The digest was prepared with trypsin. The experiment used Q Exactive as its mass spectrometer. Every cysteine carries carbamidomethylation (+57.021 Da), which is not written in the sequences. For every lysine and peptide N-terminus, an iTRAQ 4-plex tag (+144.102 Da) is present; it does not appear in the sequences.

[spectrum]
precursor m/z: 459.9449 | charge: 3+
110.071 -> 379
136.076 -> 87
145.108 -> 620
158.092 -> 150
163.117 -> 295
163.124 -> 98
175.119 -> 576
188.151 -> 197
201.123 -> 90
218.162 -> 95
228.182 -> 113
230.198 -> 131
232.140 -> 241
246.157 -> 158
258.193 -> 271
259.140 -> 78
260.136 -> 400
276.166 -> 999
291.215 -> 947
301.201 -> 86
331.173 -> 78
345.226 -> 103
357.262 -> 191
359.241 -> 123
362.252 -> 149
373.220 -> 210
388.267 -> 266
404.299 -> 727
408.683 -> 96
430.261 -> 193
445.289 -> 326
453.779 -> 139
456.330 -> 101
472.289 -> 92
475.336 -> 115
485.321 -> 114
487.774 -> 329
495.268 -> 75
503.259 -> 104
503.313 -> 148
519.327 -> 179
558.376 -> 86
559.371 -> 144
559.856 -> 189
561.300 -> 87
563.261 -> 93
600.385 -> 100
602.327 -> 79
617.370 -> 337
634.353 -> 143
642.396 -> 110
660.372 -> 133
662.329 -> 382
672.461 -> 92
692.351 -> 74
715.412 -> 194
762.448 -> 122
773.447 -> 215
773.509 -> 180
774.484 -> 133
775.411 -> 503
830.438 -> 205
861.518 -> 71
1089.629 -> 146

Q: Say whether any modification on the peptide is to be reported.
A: No reportable modification.

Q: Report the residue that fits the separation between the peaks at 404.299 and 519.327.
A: Gap of 115.028 observed, consistent with residue mass 115.027 for aspartate (D).

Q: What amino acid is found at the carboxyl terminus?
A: K = lysine.

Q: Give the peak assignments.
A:
291.22 y1 +K
404.30 y2 +I
519.33 y3 +D
634.35 y4 +D
453.78 y5++ +K
503.31 y6++ +V
559.86 y7++ +L
260.14 b1 +D
373.22 b2 +L
472.29 b3 +V
430.26 b5++ +KD
487.77 b6++ +D
232.14 a1
345.23 a2
503.26 int. KDD
600.39 int. LVKD
602.33 int. VKDD
145.11 tag ion

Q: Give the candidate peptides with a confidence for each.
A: DLVKDDIK
Assignment confidence: 90%

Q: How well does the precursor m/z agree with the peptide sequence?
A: The m/z calculates to 459.9486, so the error is -8.1 ppm.

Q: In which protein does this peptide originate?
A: Pyruvate dehydrogenase protein X component, mitochondrial (Pdhx, Q8BKZ9), residues 318 to 325.

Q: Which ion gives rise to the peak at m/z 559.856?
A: That peak, m/z 559.856, is y7++: the last 7 residues (LVKDDIK), charge 2+.